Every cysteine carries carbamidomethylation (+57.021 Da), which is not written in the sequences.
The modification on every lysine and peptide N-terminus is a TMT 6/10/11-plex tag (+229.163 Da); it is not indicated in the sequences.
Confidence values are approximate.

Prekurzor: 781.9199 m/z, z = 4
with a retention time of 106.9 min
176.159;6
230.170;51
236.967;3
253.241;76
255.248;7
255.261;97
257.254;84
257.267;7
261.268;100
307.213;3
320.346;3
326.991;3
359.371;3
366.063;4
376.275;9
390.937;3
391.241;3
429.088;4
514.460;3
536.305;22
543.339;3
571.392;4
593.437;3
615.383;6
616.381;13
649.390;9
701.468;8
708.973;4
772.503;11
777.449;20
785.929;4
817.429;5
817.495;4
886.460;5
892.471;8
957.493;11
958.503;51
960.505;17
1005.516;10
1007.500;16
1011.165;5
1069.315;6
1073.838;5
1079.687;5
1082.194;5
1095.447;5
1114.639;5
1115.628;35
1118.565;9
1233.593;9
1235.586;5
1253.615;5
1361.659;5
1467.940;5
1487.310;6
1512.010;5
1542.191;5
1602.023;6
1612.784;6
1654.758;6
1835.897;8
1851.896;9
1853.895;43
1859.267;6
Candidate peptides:
1) GGKAPMDPGSGEAFKDDQICK (good)
Modifications: only the fixed ones
Chemical formula: C124[13C]16H226N30[15N]4O41S2
Mass error: +0.0 ppm
Bond coverage: 9 of 20
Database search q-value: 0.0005
Neutral mass: 3123.650 Da
Fragment annotation:
376.28  y1
536.31  y2
649.39  y3
777.45  y4
892.47  y5
1007.50  y6
1005.52  y14++
701.47  b3
772.50  b4
1115.63  b7
230.17  whole tag

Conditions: Sample from Mytilus galloprovincialis. Experimental condition: run type: fraction series; material: gills; mixed conditions: control, solvent control (acetone) and TDCPP 10 µg/L at 7 and 28 days; extract: high pH reversed-phase peptide fraction; fraction: fraction 5. Proteolysis was carried out with trypsin. Spectra from LTQ Orbitrap Elite.